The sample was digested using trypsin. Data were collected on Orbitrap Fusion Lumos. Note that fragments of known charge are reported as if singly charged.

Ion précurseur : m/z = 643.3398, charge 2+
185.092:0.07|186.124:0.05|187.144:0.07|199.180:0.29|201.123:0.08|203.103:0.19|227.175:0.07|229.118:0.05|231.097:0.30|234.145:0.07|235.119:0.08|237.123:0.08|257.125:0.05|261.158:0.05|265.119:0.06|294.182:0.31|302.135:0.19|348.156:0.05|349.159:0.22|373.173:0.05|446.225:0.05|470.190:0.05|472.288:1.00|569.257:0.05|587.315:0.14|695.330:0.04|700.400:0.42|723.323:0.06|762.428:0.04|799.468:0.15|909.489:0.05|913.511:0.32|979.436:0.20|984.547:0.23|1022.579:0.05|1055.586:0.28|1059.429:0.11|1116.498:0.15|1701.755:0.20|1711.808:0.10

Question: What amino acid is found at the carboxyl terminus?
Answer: Residue: arginine (R).

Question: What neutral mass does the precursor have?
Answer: (m/z − 1.00728) × 2 = 1284.665 Da.

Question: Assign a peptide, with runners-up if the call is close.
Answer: TEAANVLDPSLR
Reliability: 0.99

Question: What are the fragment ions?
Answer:
185.09	int(PS)
201.12	int(SL)
203.10	a_2
229.12	int(LD)
231.10	b_2
257.13	int(AAN)
302.14	b_3
373.17	b_4
470.19	b_5-NH3
472.29	y_4
569.26	b_6-NH3
587.32	y_5
700.40	y_6
799.47	y_7
913.51	y_8
984.55	y_9
1055.59	y_10

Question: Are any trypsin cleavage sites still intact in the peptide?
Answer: None.